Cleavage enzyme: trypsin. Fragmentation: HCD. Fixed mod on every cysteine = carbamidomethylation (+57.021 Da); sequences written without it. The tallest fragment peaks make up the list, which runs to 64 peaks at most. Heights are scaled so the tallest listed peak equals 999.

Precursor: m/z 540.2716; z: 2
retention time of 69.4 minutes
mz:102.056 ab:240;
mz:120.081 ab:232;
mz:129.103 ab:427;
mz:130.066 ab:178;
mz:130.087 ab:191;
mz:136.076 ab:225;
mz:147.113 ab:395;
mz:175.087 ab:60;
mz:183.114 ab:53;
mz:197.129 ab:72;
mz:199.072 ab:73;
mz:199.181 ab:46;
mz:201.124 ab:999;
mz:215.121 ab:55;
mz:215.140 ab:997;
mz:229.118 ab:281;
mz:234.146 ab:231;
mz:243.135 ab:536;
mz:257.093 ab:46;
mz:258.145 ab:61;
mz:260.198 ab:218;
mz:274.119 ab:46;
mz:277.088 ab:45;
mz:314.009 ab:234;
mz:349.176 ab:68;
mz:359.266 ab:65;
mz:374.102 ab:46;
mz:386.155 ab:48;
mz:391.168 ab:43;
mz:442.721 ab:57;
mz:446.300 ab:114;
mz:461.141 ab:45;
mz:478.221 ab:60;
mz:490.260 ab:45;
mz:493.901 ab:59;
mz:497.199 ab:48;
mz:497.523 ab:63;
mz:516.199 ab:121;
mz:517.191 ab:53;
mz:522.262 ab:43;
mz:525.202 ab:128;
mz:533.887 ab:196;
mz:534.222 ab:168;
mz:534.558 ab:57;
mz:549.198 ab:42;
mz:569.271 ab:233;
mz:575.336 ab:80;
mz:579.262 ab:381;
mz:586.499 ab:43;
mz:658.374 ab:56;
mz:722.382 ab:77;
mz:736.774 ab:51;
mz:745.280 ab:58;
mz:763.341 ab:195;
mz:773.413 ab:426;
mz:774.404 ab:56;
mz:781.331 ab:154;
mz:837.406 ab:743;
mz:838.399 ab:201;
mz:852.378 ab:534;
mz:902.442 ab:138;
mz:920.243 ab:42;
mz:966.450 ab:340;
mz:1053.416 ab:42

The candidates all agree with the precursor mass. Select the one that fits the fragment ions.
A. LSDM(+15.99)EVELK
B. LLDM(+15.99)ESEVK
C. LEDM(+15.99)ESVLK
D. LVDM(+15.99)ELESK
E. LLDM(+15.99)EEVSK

The answer is C.

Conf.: 99%
Fragment assignments: 215.14 a2 | 837.41 y7 | 243.14 b2 | 129.10 y1-H2O | 147.11 y1 | 966.45 y8 | 102.06 immonium E | 260.20 y2 | 130.09 y1-NH3 | 446.30 y4 | 722.38 y6 | 359.27 y3